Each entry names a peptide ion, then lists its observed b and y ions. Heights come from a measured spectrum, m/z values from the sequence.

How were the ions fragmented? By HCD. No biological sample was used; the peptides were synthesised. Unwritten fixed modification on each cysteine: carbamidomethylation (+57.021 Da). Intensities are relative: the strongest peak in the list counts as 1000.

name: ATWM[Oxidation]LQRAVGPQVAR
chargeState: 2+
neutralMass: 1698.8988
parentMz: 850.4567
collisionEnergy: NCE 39
mz: [173.09, 175.12, 246.16, 345.22, 359.17, 473.28, 477.29, 487.75, 506.21, 537.28, 541.31, 570.34, 597.86, 627.36, 726.43, 797.46, 1073.56, 1130.58, 1194.71, 1355.69]
rel: [124, 1000, 187, 87, 156, 23, 64, 13, 34, 64, 69, 196, 158, 636, 331, 701, 35, 30, 15, 17]
ion: ["b2+", "y1+", "y2+", "y3+", "b3+", "y4+", "y9++", "b8++", "b4+", "b9++", "y10++", "y5+", "y11++", "y6+", "y7+", "y8+", "b9+", "b10+", "y11+", "b12+"]

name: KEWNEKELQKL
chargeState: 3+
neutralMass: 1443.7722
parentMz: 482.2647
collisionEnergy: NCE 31
mz: [132.10, 258.14, 260.20, 315.69, 379.74, 388.26, 444.22, 472.73, 501.34, 529.27, 558.27, 594.32, 630.38, 657.35, 658.85, 687.31, 758.48, 815.40, 944.45, 1001.56, 1057.53]
rel: [678, 291, 1000, 189, 141, 183, 88, 231, 258, 316, 94, 131, 444, 213, 329, 509, 216, 118, 100, 157, 239]
ion: ["y1+", "b2+", "y2+", "y5++", "y6++", "y3+", "b3+", "b7++", "y4+", "b8++", "b4+", "y9++", "y5+", "b10++", "y10++", "b5+", "y6+", "b6+", "b7+", "y8+", "b8+"]

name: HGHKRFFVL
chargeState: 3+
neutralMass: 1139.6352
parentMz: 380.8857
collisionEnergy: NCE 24
mz: [132.10, 166.58, 195.09, 230.62, 231.17, 308.67, 332.15, 382.21, 405.26, 455.74, 502.30, 505.28, 681.41, 809.50, 910.48]
rel: [272, 7, 61, 5, 27, 10, 9, 17, 3, 292, 24, 1000, 5, 4, 8]
ion: ["y1+", "b3++", "b2+", "b4++", "y2+", "b5++", "b3+", "b6++", "y6++", "b7++", "y8++", "b8++", "y5+", "y6+", "b7+"]

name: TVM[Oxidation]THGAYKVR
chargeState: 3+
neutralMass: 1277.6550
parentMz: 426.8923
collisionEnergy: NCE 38
mz: [175.12, 201.12, 274.19, 322.15, 402.28, 415.74, 466.26, 539.78, 565.35, 636.38, 693.40, 830.46, 931.51]
rel: [282, 110, 102, 64, 119, 813, 165, 150, 200, 190, 1000, 285, 135]
ion: ["y1+", "b2+", "y2+", "b6++", "y3+", "y7++", "y8++", "y9++", "y4+", "y5+", "y6+", "y7+", "y8+"]

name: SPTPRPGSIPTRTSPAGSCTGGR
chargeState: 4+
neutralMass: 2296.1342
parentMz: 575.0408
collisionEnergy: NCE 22
mz: [185.09, 275.62, 286.14, 289.16, 319.14, 347.65, 390.21, 390.70, 447.25, 468.89, 506.59, 535.29, 550.24, 554.30, 583.31, 637.27, 638.99, 671.34, 694.29, 702.84, 705.02, 718.39, 737.37, 759.38, 780.40, 802.43, 830.94, 874.46, 893.48, 954.47]
rel: [338, 106, 85, 152, 62, 50, 262, 54, 307, 203, 52, 83, 170, 88, 117, 56, 31, 909, 124, 945, 1000, 46, 176, 31, 66, 150, 135, 70, 95, 31]
ion: ["b2+", "y5++", "b3+", "y3+", "y6++", "y7++", "y4+", "b8++", "b9++", "y14+++", "y15+++", "b16+++", "y5+", "b17+++", "b18+++", "y6+", "y19+++", "y20+++", "y7+", "y14++", "y21+++", "b14++", "y22+++", "y15++", "b8+", "b16++", "b17++", "b18++", "b9+", "b19++"]

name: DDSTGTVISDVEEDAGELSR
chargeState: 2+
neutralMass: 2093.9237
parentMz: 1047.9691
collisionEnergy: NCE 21
mz: [175.12, 375.24, 504.28, 561.30, 577.21, 632.34, 676.28, 747.36, 789.36, 876.39, 876.41, 932.94, 991.42, 1005.45, 1104.52, 1219.53, 1219.54, 1306.58, 1419.66, 1518.73]
rel: [189, 157, 98, 202, 139, 282, 395, 135, 400, 356, 356, 125, 124, 432, 127, 346, 346, 1000, 818, 183]
ion: ["y1+", "y3+", "y4+", "y5+", "b6+", "y6+", "b7+", "y7+", "b8+", "b9+", "y8+", "y18++", "b10+", "y9+", "y10+", "b12+", "y11+", "y12+", "y13+", "y14+"]

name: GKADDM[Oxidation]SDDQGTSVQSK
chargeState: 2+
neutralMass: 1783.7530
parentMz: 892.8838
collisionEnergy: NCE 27
mz: [147.11, 186.12, 234.14, 257.16, 362.20, 372.19, 461.27, 487.21, 548.30, 634.25, 649.35, 662.75, 706.37, 721.28, 800.33, 819.83, 834.43, 836.31, 949.46, 951.34, 1064.49, 1079.39, 1151.52, 1237.46, 1298.55, 1324.50, 1413.58, 1423.56, 1528.61, 1551.62, 1599.64]
rel: [134, 484, 762, 188, 832, 575, 281, 1000, 558, 176, 141, 104, 626, 161, 294, 130, 790, 505, 529, 743, 331, 328, 450, 184, 566, 199, 356, 462, 326, 394, 402]
ion: ["y1+", "b2+", "y2+", "b3+", "y3+", "b4+", "y4+", "b5+", "y5+", "b6+", "y6+", "b13++", "y7+", "b7+", "y15++", "b16++", "y8+", "b8+", "y9+", "b9+", "y10+", "b10+", "y11+", "b12+", "y12+", "b13+", "y13+", "b14+", "y14+", "b15+", "y15+"]

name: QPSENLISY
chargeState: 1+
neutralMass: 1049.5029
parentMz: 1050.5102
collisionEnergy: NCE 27
mz: [182.08, 226.12, 269.11, 313.15, 382.20, 442.19, 495.28, 556.24, 609.32, 669.32, 738.37, 782.40, 825.40, 869.44, 922.45]
rel: [17, 70, 96, 68, 42, 131, 37, 289, 68, 1000, 90, 950, 27, 339, 154]
ion: ["y1+", "b2+", "y2+", "b3+", "y3+", "b4+", "y4+", "b5+", "y5+", "b6+", "y6+", "b7+", "y7+", "b8+", "y8+"]

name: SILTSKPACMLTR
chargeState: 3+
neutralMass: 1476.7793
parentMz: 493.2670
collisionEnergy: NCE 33
mz: [175.12, 201.12, 276.17, 389.25, 424.71, 488.76, 520.29, 532.27, 582.80, 639.34, 680.32, 751.36, 848.41, 976.51, 1063.54]
rel: [137, 234, 16, 22, 109, 100, 32, 55, 127, 209, 46, 69, 1000, 21, 70]
ion: ["y1+", "b2+", "y2+", "y3+", "y7++", "y8++", "y4+", "y9++", "y10++", "y11++", "y5+", "y6+", "y7+", "y8+", "y9+"]